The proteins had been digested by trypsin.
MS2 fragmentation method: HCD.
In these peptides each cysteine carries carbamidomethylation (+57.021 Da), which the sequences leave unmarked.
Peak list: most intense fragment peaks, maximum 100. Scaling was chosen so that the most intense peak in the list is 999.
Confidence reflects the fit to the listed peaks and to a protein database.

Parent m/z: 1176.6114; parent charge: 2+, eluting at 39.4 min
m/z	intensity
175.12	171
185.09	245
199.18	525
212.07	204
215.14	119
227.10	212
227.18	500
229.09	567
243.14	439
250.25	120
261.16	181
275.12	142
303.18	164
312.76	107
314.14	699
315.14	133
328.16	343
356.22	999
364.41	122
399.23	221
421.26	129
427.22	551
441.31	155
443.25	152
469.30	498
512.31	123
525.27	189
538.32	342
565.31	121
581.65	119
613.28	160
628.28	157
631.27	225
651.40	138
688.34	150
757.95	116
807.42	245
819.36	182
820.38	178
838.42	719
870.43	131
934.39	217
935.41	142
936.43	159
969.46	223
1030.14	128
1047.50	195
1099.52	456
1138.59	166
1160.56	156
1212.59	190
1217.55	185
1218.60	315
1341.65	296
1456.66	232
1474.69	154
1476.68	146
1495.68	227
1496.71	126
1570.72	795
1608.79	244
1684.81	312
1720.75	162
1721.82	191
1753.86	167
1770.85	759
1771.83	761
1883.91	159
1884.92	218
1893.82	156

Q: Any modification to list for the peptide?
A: None.

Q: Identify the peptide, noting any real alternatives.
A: LIELISINDELYENQYVQR [0.99]

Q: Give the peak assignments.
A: 175.12 is y1 | 303.18 is y2 | 565.31 is y4 | 807.42 is y6 | 1099.52 is y8 | 1212.59 is y9 | 1341.65 is y10 | 1456.66 is y11 | 1570.72 is y12 | 1770.85 is y14 | 1883.91 is y15 | 227.18 is b2 | 356.22 is b3 | 469.30 is b4 | 651.40 is b6-H2O | 199.18 is a2 | 441.31 is a4 | 443.25 is internal-ELIS | 1884.92 is y15 iso1

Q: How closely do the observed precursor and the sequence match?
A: From the calculated m/z, 1176.6077, an error of +3.1 ppm follows.

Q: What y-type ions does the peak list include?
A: y1, y2, y4, y6, y8, y9, y10, y11, y12, y14 and y15.

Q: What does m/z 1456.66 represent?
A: What appears at m/z 1456.66 is y11, namely the last 11 residues (DELYENQYVQR), charge 1+.

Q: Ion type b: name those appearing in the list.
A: b2, b3 and b4.